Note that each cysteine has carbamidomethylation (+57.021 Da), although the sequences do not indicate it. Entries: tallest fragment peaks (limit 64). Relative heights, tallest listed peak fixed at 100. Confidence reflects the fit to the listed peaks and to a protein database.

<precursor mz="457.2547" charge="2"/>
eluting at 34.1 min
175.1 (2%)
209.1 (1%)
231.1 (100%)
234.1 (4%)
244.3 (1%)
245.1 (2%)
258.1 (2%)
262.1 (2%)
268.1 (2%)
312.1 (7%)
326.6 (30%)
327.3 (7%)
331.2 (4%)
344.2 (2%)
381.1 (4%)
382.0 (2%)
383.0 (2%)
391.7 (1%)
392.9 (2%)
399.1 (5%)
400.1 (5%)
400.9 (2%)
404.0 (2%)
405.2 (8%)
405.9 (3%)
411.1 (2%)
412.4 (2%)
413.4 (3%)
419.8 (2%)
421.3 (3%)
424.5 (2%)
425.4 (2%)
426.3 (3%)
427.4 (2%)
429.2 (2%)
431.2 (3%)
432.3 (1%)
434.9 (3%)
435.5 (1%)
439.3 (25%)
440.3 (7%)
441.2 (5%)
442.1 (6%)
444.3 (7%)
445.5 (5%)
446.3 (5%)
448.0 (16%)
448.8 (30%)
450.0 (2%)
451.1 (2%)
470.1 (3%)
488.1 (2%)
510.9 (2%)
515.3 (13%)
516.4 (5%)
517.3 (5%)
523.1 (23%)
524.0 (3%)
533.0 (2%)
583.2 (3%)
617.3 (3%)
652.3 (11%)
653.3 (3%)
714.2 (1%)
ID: NFHAIGVR
Assignment confidence: 0.99
Other candidates: nothing close
Mods: none
Molecular formula: C41H64N14O10
Monoisotopic mass: 912.4930 Da
Precursor error: +2.0 ppm
Intensity explained: 26%
Bond coverage: 4 of 7
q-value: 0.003
Species: Escherichia coli
Neutral mass: 912.495 Da
Residues whose order the peaks leave open: N1-F2, G6-R8
Fragment ions:
a2	234.1
y6 2+	326.6
y3	331.2
b3-H2O	381.1
b3	399.1
y4-H2O	426.3
y4	444.3
parent-H2O 2+	448.0
b4	470.1
y5	515.3
y5 isotope	516.4
b5	583.2
y6	652.3
y6 isotope	653.3

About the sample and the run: Sample species: Escherichia coli. Sample conditions: method: C18 nanoLC, Orbitrap Fusion Lumos, positive mode, DDA CID. Peptides were produced with trypsin as the protease. For these spectra the fragmentation method was CID. Fragment masses are of low resolution, good to about 0.5 m/z.